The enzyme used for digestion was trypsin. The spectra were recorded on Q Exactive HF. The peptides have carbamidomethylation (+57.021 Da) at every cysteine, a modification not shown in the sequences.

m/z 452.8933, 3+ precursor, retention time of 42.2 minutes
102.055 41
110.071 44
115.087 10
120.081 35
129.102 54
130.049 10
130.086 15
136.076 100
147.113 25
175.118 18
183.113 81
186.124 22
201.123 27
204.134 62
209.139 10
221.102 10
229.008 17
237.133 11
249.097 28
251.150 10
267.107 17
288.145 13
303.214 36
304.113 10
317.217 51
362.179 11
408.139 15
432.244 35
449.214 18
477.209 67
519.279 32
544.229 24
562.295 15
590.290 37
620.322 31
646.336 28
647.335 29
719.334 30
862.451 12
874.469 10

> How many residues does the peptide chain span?
12 amino acid residues.

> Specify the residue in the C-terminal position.
It is lysine (K).

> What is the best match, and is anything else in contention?
EVEHLETSDIGK
Conf.: high, 99%

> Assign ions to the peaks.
{"102.055": "a1", "110.071": "imm. H", "129.102": "y1-H2O", "130.086": "y1-NH3", "147.113": "y1", "186.124": "y2-H2O", "201.123": "a2", "204.134": "y2", "249.097": "internal EH-H2O", "251.150": "internal HL", "267.107": "internal EH", "304.113": "internal TSD", "317.217": "y3", "432.244": "y4", "477.209": "b4-H2O", "519.279": "y5", "590.290": "b5-H2O", "620.322": "y6", "719.334": "b6-H2O", "862.451": "y8"}

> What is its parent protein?
Dihydroxyacetone/glyceraldehyde kinase (BATR1942_05715, A0ABM5LWF2), residues 56 to 67.

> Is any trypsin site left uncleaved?
No missed cleavages.

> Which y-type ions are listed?
y1, y2, y3, y4, y5, y6 and y8.

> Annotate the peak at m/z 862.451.
Ion y8 is the peak at m/z 862.451: the last 8 residues (LETSDIGK), charge 1+.